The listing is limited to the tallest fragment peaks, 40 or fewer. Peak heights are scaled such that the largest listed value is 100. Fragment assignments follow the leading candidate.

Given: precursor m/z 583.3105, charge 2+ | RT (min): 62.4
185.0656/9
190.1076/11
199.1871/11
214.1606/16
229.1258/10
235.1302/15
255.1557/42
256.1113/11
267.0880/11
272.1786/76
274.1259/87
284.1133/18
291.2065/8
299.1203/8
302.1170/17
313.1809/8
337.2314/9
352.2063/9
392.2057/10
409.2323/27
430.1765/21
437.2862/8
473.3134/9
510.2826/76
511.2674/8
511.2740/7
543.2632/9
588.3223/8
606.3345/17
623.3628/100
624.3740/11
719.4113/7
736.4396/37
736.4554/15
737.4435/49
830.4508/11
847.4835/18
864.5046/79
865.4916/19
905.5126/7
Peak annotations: y2 +PR (272.1786); y3 +H (409.2323); y4 +T (510.2826); y5 +I (623.3628); y6 +L (736.4396); y7 +Q (864.5046); b2 +DW (302.1170); b3 +Q (430.1765); b4 +L (543.2632); y3-17 (392.2057); y5-17 (606.3345); y6-17 (719.4113); y7-17 (847.4835)
Peptide candidates:
1. DWQLITHPR (near certain)
Error: +2.1 ppm; Matched intensity: 53%; Bonds covered: 6 of 8; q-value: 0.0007; Observed mass: 1164.606 Da; Order taken from the database: D1-W2, P8-R9

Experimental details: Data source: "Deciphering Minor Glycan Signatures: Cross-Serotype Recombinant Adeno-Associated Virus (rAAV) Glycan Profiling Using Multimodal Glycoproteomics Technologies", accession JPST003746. Experimental condition: organism: adeno-associated virus (recombinant vector); strain: AAV serotype 5; material: purified recombinant AAV vector preparation. Digestion: Asp-N. Data were collected on timsTOF fleX MALDI-2.